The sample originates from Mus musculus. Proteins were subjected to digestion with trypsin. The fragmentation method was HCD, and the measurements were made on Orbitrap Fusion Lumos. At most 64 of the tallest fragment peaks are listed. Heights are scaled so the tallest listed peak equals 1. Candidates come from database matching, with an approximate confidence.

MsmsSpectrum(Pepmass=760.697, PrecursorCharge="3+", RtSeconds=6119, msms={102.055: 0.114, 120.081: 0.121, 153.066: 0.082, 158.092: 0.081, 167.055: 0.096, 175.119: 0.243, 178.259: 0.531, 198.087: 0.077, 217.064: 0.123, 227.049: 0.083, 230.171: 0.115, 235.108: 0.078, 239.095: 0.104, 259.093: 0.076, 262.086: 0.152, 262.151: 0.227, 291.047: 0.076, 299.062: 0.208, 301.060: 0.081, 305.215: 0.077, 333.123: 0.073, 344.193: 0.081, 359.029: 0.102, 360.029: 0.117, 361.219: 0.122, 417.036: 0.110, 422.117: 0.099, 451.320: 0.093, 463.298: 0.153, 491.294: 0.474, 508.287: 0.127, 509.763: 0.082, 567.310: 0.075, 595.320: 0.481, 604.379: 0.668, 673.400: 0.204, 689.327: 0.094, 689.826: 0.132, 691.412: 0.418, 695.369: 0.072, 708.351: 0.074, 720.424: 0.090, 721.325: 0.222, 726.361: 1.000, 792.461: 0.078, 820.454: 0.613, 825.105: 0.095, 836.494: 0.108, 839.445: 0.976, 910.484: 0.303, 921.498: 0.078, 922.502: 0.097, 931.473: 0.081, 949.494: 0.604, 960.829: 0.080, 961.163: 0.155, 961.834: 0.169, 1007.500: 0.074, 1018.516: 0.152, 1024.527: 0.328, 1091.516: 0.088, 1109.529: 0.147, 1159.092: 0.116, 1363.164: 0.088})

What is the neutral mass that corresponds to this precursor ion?
Computed: 2279.069 Da. Method: (m/z − 1.00728) × 3.

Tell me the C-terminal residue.
Residue: arginine (R).

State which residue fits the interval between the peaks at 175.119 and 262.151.
Measured gap 87.032 versus residue mass 87.032: a match to serine (S).

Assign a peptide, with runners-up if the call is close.
[TMTpro]-WLSEEC[Carbamidomethyl]M[Oxidation]NAIMSFVSR - almost certain, 99%

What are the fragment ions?
102.06,E immonium
120.08,F immonium
158.09,y1-NH3
175.12,y1
235.11,internal SF
259.09,internal EE
262.09,internal M[Oxidation]N
262.15,y2
305.22,intact tag
333.12,internal M[Oxidation]NA
344.19,y3-NH3
361.22,y3
422.12,internal C[Carbamidomethyl]M[Oxidation]N
463.30,a1
491.29,b1
508.29,y4
595.32,y5
604.38,b2
673.40,b3-H2O
691.41,b3
708.35,y6-H2O
726.36,y6
792.46,a4
820.45,b4
839.45,y7
910.48,y8
921.50,a5
949.49,b5
1007.50,y9-NH3
1024.53,y9
1091.52,b6-H2O
1109.53,b6

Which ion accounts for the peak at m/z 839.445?
Ion y7 is the peak at m/z 839.445: the last 7 residues (IMSFVSR), charge 1+.

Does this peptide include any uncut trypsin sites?
It has none.